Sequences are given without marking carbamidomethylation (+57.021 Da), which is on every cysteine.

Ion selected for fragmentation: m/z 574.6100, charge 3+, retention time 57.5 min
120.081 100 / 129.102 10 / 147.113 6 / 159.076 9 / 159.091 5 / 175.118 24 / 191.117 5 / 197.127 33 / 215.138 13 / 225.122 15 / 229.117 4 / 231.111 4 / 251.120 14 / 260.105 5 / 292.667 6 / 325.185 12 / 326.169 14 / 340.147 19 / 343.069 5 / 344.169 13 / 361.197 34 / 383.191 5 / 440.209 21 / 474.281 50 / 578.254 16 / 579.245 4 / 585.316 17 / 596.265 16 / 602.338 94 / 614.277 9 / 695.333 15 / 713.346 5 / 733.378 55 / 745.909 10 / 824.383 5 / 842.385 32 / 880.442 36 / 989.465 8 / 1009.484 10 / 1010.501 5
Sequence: NPLDSSVEFMQIWR - 0.85
Modified residues: none; Elemental formula: C77H116N20O23S; Precursor error: -9.4 ppm; Intensity explained: 77%; Measured neutral mass: 1720.808 Da; Order not fixed by the main ion series: N1-L3
Identified fragments:
120.081 100 immonium F / 129.102 10 ? / 147.113 6 ? / 159.076 9 ? / 159.091 5 immonium W / 175.118 24 y1 / 191.117 5 ? / 197.127 33 ? / 215.138 13 ? / 225.122 15 ? / 229.117 4 LD internal / 231.111 4 ? / 251.120 14 ? / 260.105 5 MQ internal / 292.667 6 ? / 325.185 12 b3 / 326.169 14 PLD internal / 340.147 19 ? / 343.069 5 ? / 344.169 13 y2-17 / 361.197 34 y2 / 383.191 5 ? / 440.209 21 b4 / 474.281 50 y3 / 578.254 16 ? / 579.245 4 ? / 585.316 17 y4-17 / 596.265 16 b6-18 / 602.338 94 y4 / 614.277 9 b6 / 695.333 15 b7-18 / 713.346 5 b7 / 733.378 55 y5 / 745.909 10 ? / 824.383 5 b8-18 / 842.385 32 b8 / 880.442 36 y6 / 989.465 8 b9 / 1009.484 10 y7 / 1010.501 5 ?

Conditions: The sample was prepared from Homo sapiens. Fragmentation by HCD.